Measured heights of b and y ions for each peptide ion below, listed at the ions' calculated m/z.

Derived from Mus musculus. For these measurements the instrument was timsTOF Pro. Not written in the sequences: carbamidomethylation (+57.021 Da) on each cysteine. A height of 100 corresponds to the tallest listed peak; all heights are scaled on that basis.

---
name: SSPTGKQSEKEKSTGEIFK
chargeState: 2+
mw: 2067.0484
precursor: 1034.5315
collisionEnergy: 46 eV
mz_values: [407.27, 686.35, 694.38, 781.41, 902.42, 1030.52]
intensity_values: [71, 63, 94, 61, 68, 100]
label: ["y3", "b7", "y6", "y7", "b9", "b10"]

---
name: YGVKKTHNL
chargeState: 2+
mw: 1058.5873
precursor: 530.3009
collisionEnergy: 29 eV
mz_values: [383.20, 484.25, 576.35, 612.35, 677.40, 740.44, 814.46, 839.51, 896.53]
intensity_values: [100, 49, 37, 77, 20, 20, 57, 28, 8]
label: ["y3", "y4", "b5", "y5", "b6", "y6", "b7", "y7", "y8"]

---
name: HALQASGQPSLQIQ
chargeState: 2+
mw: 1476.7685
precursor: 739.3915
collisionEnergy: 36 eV
mz_values: [322.19, 388.22, 450.25, 501.30, 521.28, 608.32, 665.34, 685.39, 793.40, 813.45, 977.48, 1090.56]
intensity_values: [30, 58, 39, 38, 32, 43, 46, 63, 100, 23, 57, 32]
label: ["b3", "y3", "b4", "y4", "b5", "b6", "b7", "y6", "b8", "y7", "b10", "b11"]

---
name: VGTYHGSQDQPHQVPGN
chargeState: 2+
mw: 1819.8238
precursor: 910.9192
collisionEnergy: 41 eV
mz_values: [386.20, 615.29, 702.32, 748.37, 830.38, 876.43, 1073.46]
intensity_values: [76, 16, 72, 33, 59, 62, 100]
label: ["y4", "b6", "b7", "y7", "b8", "y8", "b10"]

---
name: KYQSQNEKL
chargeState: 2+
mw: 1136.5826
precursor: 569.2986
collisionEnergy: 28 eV
mz_values: [420.22, 507.26, 631.34, 635.31, 718.37, 749.36, 846.43, 878.40, 1006.50, 1009.49]
intensity_values: [53, 11, 55, 10, 100, 46, 62, 70, 33, 96]
label: ["b3", "b4", "y5", "b5", "y6", "b6", "y7", "b7", "b8", "y8"]

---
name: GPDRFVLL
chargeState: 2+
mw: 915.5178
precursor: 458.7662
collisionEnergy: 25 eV
mz_values: [426.21, 573.28, 647.42, 672.35, 762.45, 785.43]
intensity_values: [17, 23, 17, 100, 49, 68]
label: ["b4", "b5", "y5", "b6", "y6", "b7"]

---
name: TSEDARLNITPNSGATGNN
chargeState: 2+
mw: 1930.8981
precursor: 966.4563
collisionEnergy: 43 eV
mz_values: [405.17, 433.16, 476.21, 533.23, 660.29, 734.31, 773.38, 831.36, 887.42, 932.41, 1000.51, 1045.49, 1101.55]
intensity_values: [46, 50, 61, 16, 43, 24, 100, 64, 17, 34, 35, 31, 96]
label: ["y4", "b4", "y5", "y6", "b6", "y8", "b7", "y9", "b8", "y10", "b9", "y11", "b10"]

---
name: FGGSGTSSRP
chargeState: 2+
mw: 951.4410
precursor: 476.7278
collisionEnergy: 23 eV
mz_values: [349.15, 359.20, 406.17, 446.24, 507.22, 547.28, 594.25, 604.30, 691.34, 748.36, 805.38, 837.38]
intensity_values: [25, 30, 25, 27, 20, 42, 13, 66, 64, 82, 100, 3]
label: ["b4", "y3", "b5", "y4", "b6", "y5", "b7", "y6", "y7", "y8", "y9", "b9"]

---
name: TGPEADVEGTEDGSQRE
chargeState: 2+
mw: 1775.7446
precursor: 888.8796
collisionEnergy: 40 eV
mz_values: [432.22, 456.21, 519.25, 571.24, 576.27, 670.30, 691.30, 799.35, 820.34, 856.37, 921.39, 957.42, 978.41, 1086.46]
intensity_values: [97, 57, 78, 49, 55, 51, 95, 84, 77, 59, 42, 44, 100, 76]
label: ["y3", "b5", "y4", "b6", "y5", "b7", "y6", "b8", "y7", "b9", "y8", "b10", "y9", "b11"]

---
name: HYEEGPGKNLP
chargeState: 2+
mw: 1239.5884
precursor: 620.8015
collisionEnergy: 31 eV
mz_values: [301.13, 430.17, 559.21, 616.24, 713.29, 770.31, 811.43, 898.41, 940.47, 1012.45, 1103.54]
intensity_values: [100, 60, 64, 60, 58, 56, 21, 70, 44, 37, 34]
label: ["b2", "b3", "b4", "b5", "b6", "b7", "y8", "b8", "y9", "b9", "y10"]

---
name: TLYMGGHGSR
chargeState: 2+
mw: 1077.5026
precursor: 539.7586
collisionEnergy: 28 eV
mz_values: [319.17, 378.20, 456.23, 513.25, 570.27, 701.31, 817.37, 864.38, 904.40, 977.46]
intensity_values: [35, 21, 28, 41, 100, 55, 14, 42, 22, 25]
label: ["y3", "b3", "y4", "y5", "y6", "y7", "b8", "y8", "b9", "y9"]

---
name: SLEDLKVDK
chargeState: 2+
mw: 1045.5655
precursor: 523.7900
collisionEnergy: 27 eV
mz_values: [330.17, 361.21, 445.19, 489.30, 558.28, 602.39, 686.37, 717.41, 785.44, 846.46, 900.47, 959.54]
intensity_values: [42, 48, 39, 36, 45, 60, 41, 100, 40, 86, 22, 21]
label: ["b3", "y3", "b4", "y4", "b5", "y5", "b6", "y6", "b7", "y7", "b8", "y8"]